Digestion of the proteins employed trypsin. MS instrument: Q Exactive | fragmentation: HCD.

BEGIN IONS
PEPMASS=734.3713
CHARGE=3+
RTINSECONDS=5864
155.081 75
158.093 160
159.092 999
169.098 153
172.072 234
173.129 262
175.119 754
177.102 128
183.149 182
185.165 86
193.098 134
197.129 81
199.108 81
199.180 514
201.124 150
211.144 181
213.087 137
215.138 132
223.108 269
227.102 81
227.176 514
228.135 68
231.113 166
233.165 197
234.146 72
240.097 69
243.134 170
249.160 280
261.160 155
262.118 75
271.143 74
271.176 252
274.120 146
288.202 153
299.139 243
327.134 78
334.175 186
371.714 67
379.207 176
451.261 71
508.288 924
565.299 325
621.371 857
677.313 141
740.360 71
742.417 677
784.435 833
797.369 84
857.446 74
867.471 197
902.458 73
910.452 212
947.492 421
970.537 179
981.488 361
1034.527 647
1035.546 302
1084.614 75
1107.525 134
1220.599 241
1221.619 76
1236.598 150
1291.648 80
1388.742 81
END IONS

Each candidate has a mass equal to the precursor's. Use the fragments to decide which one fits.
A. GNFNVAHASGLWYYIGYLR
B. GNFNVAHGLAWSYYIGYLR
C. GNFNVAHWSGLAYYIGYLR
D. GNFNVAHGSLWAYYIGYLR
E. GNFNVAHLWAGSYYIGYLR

B; GNFNVAHGLAWSYYIGYLR.

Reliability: 99%
Ion assignments:
* 159.092 = imm. W
* 508.288 = y4
* 621.371 = y5
* 784.435 = y6
* 175.119 = y1
* 1034.527 = y8
* 947.492 = y7
* 981.488 = b10
* 271.176 = y2-NH3
* 299.139 = int. YY-CO
* 1220.599 = y9
* 172.072 = b2
* 910.452 = b9
* 334.175 = int. YIG
* 379.207 = int. AHGL
* 158.093 = y1-NH3
* 288.202 = y2
* 1236.598 = b12-H2O
* 274.120 = int. WS
* 797.369 = b8
* 1291.648 = y10
* 327.134 = int. YY
* 262.118 = int. NF
* 451.261 = y3